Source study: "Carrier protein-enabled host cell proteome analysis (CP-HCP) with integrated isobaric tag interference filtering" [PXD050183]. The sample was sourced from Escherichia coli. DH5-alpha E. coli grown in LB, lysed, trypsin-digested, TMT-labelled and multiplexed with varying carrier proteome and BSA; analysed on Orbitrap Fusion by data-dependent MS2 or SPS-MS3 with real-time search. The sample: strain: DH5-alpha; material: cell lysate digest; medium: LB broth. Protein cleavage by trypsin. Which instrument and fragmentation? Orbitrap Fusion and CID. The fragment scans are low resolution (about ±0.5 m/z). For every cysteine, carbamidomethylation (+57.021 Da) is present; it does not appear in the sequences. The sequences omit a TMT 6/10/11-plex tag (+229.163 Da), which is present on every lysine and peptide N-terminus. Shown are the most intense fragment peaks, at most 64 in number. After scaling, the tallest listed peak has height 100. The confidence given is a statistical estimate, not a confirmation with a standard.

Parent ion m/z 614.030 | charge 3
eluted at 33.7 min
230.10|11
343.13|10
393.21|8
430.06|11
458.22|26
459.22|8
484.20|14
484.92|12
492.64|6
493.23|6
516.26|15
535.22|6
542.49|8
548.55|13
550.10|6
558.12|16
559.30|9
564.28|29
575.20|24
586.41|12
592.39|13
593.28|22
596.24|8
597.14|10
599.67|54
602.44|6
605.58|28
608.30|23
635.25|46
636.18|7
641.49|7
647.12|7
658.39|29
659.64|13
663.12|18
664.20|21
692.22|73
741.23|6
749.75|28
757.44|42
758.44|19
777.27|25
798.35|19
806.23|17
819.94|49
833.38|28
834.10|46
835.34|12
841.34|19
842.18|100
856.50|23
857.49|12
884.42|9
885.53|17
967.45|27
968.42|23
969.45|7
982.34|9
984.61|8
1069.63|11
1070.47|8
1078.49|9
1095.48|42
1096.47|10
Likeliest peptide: LDTVVVPTNRPMIR (0.99)
Calculated mass: 1839.0603 Da
Explained intensity: 32%
Bonds covered: 9 of 13
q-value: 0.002
Protein's organism: Escherichia coli
Identified fragments:
y4 516.26
y8 984.61
y8 2+ 492.64
y9 2+ 542.49
y11 2+ 641.49
y12 2+ 692.22
y13 2+ 749.75
b1 343.13
b2 458.22
b4 658.39
b5 757.44
b6 856.50
b10 2+ 663.12
b12 2+ 777.27
b13 2+ 833.38
p-H2O 3+ 608.30
b2 isotope 459.22
b5 isotope 758.44
b6 isotope 857.49